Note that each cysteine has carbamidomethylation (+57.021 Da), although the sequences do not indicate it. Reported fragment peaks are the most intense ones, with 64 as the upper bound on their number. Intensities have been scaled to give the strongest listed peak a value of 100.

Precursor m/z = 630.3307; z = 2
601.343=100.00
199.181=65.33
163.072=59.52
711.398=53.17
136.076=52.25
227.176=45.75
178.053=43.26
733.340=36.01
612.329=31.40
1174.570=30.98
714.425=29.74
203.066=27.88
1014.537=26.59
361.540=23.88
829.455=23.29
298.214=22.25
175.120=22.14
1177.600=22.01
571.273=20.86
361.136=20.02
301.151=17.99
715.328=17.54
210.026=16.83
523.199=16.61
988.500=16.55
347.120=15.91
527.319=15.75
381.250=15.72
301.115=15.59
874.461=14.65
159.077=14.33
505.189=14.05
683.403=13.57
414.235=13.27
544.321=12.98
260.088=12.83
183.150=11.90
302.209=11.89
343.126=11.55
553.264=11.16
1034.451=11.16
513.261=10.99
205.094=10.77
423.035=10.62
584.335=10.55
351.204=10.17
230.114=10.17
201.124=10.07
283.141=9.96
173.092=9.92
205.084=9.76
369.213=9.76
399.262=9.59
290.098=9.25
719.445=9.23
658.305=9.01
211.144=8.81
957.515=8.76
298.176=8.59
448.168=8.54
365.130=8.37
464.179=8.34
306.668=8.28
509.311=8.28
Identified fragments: 163.07 -> y(2) +SG, 365.13 -> y(4) +SD, 523.20 -> y(6) +SA, 733.34 -> y(8) +PI, 227.18 -> b(2) +LI, 298.21 -> b(3) +A, 399.26 -> b(4) +T, 527.32 -> b(5) +Q, 260.09 -> y(3)-H2O, 347.12 -> y(4)-H2O, 505.19 -> y(6)-H2O, 715.33 -> y(8)-H2O, 381.25 -> b(4)-H2O, 509.31 -> b(5)-H2O, 719.45 -> b(7)-H2O, 199.18 -> a(2), 283.14 -> internal-ATQ-H2O, 290.10 -> internal-SDS, 298.18 -> internal-PIS, 301.15 -> internal-ATQ, 361.14 -> internal-SASD, 369.21 -> internal-PISA, 414.24 -> internal-IATQ, 571.27 -> internal-PISASD
Possible peptides:
1) LIATQPISASDSG	firm
Modified residues: none | Chemical formula: C53H90N14O21 | Monoisotopic mass: 1258.6405 Da | Precursor error: +5.0 ppm | Bond coverage: 7 of 12 | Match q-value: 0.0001 | Protein match: Nuclear factor interleukin-3-regulated protein (NFIL3, Q16649) | Position in protein: 450-462
Probably mixed in: VRPCVVYGGADIGQQIR [z=3] - 175.12 -> y(1), 513.26 -> b(4), 544.32 -> y(4), 601.34 -> y(5), 612.33 -> b(5), 711.40 -> b(6), 714.43 -> y(6), 829.46 -> y(7), 874.46 -> b(7), 957.52 -> y(9), 988.50 -> b(9), 1014.54 -> y(10), 1174.57 -> b(11), 1177.60 -> y(11)

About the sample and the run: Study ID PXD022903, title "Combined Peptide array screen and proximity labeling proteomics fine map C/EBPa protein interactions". Material from Homo sapiens was analysed. Sample conditions: strain: NB4; material: cells; extract: neutravidin pulldown of biotinylated proteins; method: BioID, label-free DDA, Q Exactive HF-X. The enzyme used for digestion was trypsin. MS2 fragmentation method: HCD.